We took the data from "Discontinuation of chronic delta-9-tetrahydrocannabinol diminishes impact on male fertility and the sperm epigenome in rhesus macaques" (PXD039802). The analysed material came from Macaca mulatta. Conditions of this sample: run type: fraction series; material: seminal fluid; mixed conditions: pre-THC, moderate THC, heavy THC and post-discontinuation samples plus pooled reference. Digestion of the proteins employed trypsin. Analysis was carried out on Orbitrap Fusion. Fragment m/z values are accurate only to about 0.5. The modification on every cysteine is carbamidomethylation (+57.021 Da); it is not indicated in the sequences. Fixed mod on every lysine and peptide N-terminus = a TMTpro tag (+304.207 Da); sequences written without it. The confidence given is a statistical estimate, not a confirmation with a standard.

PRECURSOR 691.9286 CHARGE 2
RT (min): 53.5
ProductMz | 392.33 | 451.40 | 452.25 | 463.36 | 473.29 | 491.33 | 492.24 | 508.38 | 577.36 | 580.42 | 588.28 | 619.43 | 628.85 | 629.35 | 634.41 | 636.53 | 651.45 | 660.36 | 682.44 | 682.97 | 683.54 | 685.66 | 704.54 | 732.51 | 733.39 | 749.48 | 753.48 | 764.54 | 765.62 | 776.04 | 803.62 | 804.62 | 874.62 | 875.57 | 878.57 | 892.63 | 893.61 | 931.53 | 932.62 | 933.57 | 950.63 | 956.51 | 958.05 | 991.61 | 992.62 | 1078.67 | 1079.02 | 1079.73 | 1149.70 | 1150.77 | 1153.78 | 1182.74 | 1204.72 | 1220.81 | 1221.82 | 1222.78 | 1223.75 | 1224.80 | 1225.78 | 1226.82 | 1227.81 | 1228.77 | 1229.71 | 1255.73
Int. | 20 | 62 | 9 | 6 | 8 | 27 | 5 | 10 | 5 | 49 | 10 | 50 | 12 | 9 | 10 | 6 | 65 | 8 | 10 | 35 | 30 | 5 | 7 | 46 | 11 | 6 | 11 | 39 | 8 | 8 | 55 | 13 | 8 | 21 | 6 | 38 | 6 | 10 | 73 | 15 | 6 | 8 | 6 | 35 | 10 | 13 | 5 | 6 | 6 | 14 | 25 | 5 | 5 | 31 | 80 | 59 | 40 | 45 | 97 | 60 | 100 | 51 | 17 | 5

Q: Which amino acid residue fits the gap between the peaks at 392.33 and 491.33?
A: The distance between the peaks is 99.00, which fits the residue mass of valine (V), 99.07.

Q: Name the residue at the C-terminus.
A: Residue: lysine (K).

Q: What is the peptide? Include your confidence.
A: SVQLAEK
Confidence: 0.99

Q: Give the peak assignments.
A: 392.33 b1, 451.40 y1, 452.25 y1 iso1, 463.36 a2, 473.29 b2-H2O, 491.33 b2, 492.24 b2 iso1, 580.42 y2, 619.43 b3, 634.41 y3-NH3, 651.45 y3, 682.97 parent-H2O++, 704.54 a4, 732.51 b4, 733.39 b4 iso1, 764.54 y4, 765.62 y4 iso1, 803.62 b5, 804.62 b5 iso1, 874.62 y5-H2O, 875.57 y5-NH3, 892.63 y5, 893.61 y5 iso1, 932.62 b6, 933.57 b6 iso1, 991.61 y6, 992.62 y6 iso1

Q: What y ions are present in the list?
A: y1, y2, y3, y4, y5 and y6.

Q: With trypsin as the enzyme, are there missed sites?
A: Zero missed sites.

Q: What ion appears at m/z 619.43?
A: Identity of m/z 619.43: b3 - the first 3 residues (SVQ), charge 1+.

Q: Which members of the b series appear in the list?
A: b1, b2, b3, b4, b5 and b6.